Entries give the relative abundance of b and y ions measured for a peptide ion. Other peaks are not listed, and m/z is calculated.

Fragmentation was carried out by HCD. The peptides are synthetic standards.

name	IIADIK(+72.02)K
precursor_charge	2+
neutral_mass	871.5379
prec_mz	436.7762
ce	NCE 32
mz         Height     annotation
646.377    1000       y5
347.229    257        y2
759.461    231        y6
227.175    230        b2
460.313    173        y3
575.340    110        y4
147.113    74         y1
413.239    30         b4
298.213    15         b3
380.234    14         y6++
323.692    2          y5++
526.324    2          b5
288.174    2          y4++
726.440    1          b6
$$$$

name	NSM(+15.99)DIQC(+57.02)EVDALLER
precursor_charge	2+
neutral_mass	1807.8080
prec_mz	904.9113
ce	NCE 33
mz         Height     annotation
601.367    1000       y5
464.145    842        b4
175.119    634        y1
944.505    576        y8
815.462    573        y7
716.394    562        y6
417.246    391        y3
304.162    302        y2
349.118    245        b3
530.330    198        y4
202.082    191        b2
577.229    125        b5
1232.594   58         y10
$$$$

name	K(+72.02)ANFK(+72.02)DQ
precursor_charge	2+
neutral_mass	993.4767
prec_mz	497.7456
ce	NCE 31
mz         Height     annotation
147.076    1000       y1
262.103    975        y2
533.272    876        b4
386.203    604        b3
272.160    476        b2
733.388    348        b5
848.415    144        b6
367.198    125        b5++
424.711    93         b6++
267.140    18         b4++
609.288    17         y4
794.368    16         y6
$$$$

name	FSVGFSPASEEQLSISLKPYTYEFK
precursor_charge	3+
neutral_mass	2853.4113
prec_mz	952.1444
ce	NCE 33
mz         Height     annotation
947.451    1000       y7
1275.662   742        y10
147.113    698        y1
235.108    649        b2
1379.648   502        b13
1075.546   456        y8
1588.862   433        y13
294.181    417        y2
1115.568   394        y19++
391.198    384        b4
1475.778   359        y12
687.335    276        y5
1188.630   254        y9
1388.746   173        y11
586.287    168        y4
1159.083   143        y20++
1009.463   139        b10
1031.523   124        y17++
$$$$

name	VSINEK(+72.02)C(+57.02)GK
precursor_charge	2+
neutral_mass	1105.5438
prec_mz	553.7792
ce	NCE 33
mz         Height     annotation
187.108    1000       b2
147.113    723        y1
204.134    282        y2
480.726    150        b8++
960.445    109        b8
300.192    72         b3
$$$$

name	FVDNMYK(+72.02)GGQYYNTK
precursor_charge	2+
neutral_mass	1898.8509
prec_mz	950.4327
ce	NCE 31
mz         Height     annotation
930.432    1000       y8
362.203    670        y3
1130.548   567        y9
525.267    518        y4
1293.611   450        y10
607.254    337        b5
247.144    329        b2
248.160    298        y2
688.330    257        y5
873.410    254        y7
514.231    195        b8++
476.214    185        b4
147.113    141        y1
1653.721   85         y13
1424.651   68         y11
770.318    51         b6
1538.694   45         y12
816.389    32         y6
565.777    30         y9++
647.309    22         y10++
1652.705   17         b13
437.209    8          y7++
1027.455   7          b8
1375.599   5          b11
877.380    5          b14++
970.434    3          b7
$$$$

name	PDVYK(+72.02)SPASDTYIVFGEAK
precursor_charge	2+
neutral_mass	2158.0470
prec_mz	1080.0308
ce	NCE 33
mz         Height     annotation
312.155    1000       b3
213.087    651        b2
675.335    523        b5
147.113    454        y1
218.150    429        y2
551.282    305        y5
650.351    258        y6
1397.695   257        y13
404.214    252        y4
475.219    246        b4
$$$$